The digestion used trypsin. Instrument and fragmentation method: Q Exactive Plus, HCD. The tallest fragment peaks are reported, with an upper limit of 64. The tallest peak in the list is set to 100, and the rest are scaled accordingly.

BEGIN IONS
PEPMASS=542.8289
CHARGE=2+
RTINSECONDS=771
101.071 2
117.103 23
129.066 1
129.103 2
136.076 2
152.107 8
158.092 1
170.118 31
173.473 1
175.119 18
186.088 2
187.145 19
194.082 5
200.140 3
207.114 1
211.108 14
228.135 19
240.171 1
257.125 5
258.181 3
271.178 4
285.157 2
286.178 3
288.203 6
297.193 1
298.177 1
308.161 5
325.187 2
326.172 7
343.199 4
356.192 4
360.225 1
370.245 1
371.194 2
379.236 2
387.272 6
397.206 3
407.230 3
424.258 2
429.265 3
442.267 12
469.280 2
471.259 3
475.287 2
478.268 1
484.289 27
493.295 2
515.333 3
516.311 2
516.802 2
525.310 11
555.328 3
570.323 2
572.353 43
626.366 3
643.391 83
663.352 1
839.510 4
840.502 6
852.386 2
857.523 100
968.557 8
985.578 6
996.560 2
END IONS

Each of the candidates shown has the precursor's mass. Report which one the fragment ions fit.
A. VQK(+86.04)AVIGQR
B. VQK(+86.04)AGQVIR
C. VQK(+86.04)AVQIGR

(B)
Number of matched b and y ions: 9 for A, 13 for B and 9 for C.

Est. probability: 0.90
Identified fragments:
ion	m/z
imm(Q)	101.071
internal AG	129.066
y1-NH3	158.092
y1	175.119
internal GQ	186.088
a2	200.140
b2-NH3	211.108
b2	228.135
internal AGQ	257.125
internal K(+86.04)A-CO	258.181
y2-NH3	271.178
internal GQV	285.157
internal K(+86.04)A	286.178
y2	288.203
internal QK(+86.04)	343.199
internal AGQV	356.192
y3-NH3	370.245
y3	387.272
b3-H2O	424.258
y7²⁺	429.265
b3	442.267
internal QK(+86.04)AG	471.259
y8²⁺	493.295
y4	515.333
y5-NH3	555.328
b5	570.323
y5	572.353
y6-NH3	626.366
y6	643.391
y7-NH3	840.502
y7	857.523
y8-NH3	968.557
y8	985.578